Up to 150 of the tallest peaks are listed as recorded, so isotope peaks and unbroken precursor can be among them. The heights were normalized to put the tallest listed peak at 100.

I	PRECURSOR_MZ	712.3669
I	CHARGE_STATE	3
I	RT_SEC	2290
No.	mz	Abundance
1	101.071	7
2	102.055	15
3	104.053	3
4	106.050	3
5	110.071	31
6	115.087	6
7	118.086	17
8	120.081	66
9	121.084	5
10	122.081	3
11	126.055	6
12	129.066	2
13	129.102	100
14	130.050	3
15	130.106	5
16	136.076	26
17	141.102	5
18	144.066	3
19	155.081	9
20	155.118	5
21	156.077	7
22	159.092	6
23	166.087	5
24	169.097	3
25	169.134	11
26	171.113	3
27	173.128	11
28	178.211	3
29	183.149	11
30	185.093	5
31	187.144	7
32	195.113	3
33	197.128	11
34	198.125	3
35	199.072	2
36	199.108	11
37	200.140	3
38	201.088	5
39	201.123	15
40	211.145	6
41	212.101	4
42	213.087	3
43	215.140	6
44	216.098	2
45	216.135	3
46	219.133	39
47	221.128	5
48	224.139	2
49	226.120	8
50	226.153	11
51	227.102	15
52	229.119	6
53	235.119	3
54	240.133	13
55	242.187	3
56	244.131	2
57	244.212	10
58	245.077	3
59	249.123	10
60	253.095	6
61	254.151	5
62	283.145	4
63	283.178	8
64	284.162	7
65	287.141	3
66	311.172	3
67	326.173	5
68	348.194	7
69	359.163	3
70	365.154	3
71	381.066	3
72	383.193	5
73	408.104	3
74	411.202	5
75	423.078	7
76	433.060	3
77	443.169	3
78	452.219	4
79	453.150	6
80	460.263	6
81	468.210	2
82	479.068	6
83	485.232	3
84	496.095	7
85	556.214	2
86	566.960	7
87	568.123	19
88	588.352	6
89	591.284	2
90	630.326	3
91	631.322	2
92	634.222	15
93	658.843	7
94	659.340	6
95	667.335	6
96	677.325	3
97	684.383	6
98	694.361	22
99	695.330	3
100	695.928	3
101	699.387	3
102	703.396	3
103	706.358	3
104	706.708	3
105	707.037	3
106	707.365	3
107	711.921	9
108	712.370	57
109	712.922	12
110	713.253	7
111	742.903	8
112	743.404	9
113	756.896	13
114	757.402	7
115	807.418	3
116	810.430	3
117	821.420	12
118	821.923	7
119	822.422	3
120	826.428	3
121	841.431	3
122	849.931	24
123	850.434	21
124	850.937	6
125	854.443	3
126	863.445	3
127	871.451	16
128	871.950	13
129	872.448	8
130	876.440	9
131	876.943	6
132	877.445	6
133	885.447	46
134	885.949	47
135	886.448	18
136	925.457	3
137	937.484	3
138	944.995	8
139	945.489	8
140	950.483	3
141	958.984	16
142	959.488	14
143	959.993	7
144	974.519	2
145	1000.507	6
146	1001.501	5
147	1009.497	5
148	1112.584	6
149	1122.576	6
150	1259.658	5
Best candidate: KSIMKEIYEHGPVEGAFTV
Est. probability: 99%
Modifications: none; Chemical formula: C97H151N23O29S; Matched intensity: 52%; Backbone bonds with an ion: 12 of 18; Protein: Cathepsin B (LOC103512056, A0A1S4EF85); Species: Diaphorina citri; Measured neutral mass: 2134.079 Da; Residues whose order the peaks leave open: K1-S2, I3-M4, E6-E9, P12-V13
Ions assigned: 120.081 imm(F); 712.370 parent+++; 885.949 b(16)++ isotope; 885.447 b(16)++; 219.133 y(2); 110.071 imm(H); 136.076 imm(Y); 849.931 b(15)++; 850.434 b(15)++ isotope; 886.448 b(16)++ 2nd isotope; 118.086 y(1); 958.984 b(17)++; 201.123 y(2)-H2O; 102.055 imm(E); 959.488 b(17)++ isotope; 756.896 b(13)++; 821.420 b(14)++; 169.134 internal PV-CO; 199.108 b(2)-NH3; 197.128 internal PV; 249.123 internal FT; 155.081 internal GP; 876.440 y(9); 959.993 b(17)++ 2nd isotope; 658.843 b(11)++; 821.923 b(14)++ isotope; 757.402 b(13)++ isotope; 348.194 y(3)-H2O; 101.071 internal GA-CO; 588.352 b(5); 229.119 internal VE; 659.340 b(11)++ isotope; 1000.507 b(18)-H2O++; 1122.576 b(9); 460.263 b(4); 877.445 y(9) isotope; 850.937 b(15)++ 2nd isotope; 1259.658 b(10); 1009.497 b(18)++; 221.128 internal FT-CO; 121.084 imm(F) isotope; 383.193 internal GPVE; 326.173 internal PVE; 254.151 internal GPV; 104.053 imm(M); 216.135 b(2); 630.326 b(10)++; 822.422 b(14)++ 2nd isotope; 706.358 parent-H2O+++; 699.387 b(6)-H2O; 198.125 b(2)-H2O; 129.066 internal GA

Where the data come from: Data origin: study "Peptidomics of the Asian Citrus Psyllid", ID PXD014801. In terms of species, the sample is from Diaphorina citri. Peptides extracted with phenol, chloroform/methanol or TCA/acetone methods, separated by centrifugal ultrafiltration, desalted, and analysed by high-resolution LC-MS/MS on an Orbitrap Fusion Lumos. Prep note: protease digestion skipped. Note that the instrument was Orbitrap Fusion Lumos.